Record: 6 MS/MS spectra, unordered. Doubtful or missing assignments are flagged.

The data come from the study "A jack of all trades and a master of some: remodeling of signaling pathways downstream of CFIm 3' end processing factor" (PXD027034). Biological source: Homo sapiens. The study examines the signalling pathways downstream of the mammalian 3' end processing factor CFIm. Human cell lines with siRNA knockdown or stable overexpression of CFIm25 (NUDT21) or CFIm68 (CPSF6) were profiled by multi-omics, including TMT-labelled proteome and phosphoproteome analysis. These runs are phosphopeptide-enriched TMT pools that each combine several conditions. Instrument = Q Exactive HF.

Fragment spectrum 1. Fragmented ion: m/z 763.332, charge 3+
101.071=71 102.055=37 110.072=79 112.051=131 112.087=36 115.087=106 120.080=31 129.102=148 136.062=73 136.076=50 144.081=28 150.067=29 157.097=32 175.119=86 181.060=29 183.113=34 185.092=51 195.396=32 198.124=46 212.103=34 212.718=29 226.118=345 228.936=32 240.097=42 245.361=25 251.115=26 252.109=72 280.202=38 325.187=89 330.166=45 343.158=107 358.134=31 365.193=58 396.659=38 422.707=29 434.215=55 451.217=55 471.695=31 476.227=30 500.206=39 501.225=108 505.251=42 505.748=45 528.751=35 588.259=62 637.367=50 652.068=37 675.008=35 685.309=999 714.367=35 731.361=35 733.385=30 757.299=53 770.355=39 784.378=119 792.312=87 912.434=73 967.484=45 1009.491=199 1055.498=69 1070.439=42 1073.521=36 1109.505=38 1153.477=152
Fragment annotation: nothing assigned
Putative peptide: unassigned

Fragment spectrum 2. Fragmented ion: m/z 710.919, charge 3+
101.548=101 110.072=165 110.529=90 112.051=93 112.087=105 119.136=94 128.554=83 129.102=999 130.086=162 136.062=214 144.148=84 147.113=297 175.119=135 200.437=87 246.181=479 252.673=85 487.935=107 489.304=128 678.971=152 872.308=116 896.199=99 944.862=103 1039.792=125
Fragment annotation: nothing assigned
Putative peptide: no peptide assigned

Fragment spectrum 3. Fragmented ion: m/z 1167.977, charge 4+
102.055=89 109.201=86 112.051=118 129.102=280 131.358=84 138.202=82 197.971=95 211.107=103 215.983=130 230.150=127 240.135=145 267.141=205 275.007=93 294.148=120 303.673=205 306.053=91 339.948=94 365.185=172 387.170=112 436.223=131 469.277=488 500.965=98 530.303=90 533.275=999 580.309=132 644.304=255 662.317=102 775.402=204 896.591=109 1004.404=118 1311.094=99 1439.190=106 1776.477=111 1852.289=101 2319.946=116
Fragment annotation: nothing assigned
Putative peptide: unassigned

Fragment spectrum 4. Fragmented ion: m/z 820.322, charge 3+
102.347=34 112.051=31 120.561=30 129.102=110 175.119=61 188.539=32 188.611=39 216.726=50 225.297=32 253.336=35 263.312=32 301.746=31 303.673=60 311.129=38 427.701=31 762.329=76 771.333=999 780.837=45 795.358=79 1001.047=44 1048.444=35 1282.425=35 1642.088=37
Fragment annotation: nothing assigned
Putative peptide: not identified

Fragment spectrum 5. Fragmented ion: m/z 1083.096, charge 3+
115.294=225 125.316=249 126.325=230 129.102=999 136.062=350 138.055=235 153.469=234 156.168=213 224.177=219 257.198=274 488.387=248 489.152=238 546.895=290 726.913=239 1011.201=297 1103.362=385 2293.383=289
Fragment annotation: nothing assigned
Putative peptide: none found

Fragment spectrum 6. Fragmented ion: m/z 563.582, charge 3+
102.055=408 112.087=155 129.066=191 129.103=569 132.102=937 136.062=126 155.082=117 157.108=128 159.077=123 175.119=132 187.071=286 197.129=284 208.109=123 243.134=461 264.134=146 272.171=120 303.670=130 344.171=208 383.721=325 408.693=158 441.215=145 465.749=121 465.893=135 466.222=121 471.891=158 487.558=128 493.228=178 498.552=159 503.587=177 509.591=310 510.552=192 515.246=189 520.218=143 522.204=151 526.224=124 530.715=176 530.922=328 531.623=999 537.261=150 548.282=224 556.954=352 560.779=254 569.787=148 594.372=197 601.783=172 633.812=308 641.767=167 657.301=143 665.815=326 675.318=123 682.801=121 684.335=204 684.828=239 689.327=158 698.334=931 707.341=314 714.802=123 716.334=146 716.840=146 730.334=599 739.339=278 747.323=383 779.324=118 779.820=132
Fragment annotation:
102.055 immonium E
112.087 immonium R-NH3
132.102 y1
155.082 b2-CH4SO
243.134 y2-H2O
344.171 b6-H3PO4^2+
408.693 b7-H3PO4^2+
522.204 b8^2+
530.922 precursor-H3PO4^3+
537.261 b9-H3PO4^2+
601.783 b10-H3PO4^2+
641.767 b10-H2O^2+
665.815 b12-H3PO4^2+
714.802 b12^2+
730.334 b13-H3PO4^2+
779.324 b13^2+
779.820 b13^2+ isotope
Putative peptide: M[Oxidation]ASRRS[Phospho]EEKEAGEI, probability 0.55; M[Oxidation]AS[Phospho]RRSEEKEAGEI, probability 0.45
Taxon: Homo sapiens